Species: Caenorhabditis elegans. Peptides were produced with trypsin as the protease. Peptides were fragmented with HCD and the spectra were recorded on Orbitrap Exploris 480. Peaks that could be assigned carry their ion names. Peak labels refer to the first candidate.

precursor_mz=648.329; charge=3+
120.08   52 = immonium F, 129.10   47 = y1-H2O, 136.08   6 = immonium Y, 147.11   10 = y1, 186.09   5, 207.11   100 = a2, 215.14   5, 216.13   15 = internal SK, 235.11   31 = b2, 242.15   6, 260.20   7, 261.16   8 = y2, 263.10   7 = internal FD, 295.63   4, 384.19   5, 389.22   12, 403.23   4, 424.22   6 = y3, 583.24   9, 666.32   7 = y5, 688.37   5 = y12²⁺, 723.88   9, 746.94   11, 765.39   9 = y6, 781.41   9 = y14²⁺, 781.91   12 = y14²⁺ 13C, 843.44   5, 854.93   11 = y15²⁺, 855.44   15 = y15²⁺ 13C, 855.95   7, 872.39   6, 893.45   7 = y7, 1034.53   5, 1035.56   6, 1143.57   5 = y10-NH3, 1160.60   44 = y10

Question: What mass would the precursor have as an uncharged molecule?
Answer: Using (m/z − 1.00728) × 3, the mass is 1941.965 Da.

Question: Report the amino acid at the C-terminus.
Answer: That is lysine (K).

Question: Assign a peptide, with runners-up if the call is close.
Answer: SFFDASKPAVQVNQYNK (prob. 99%)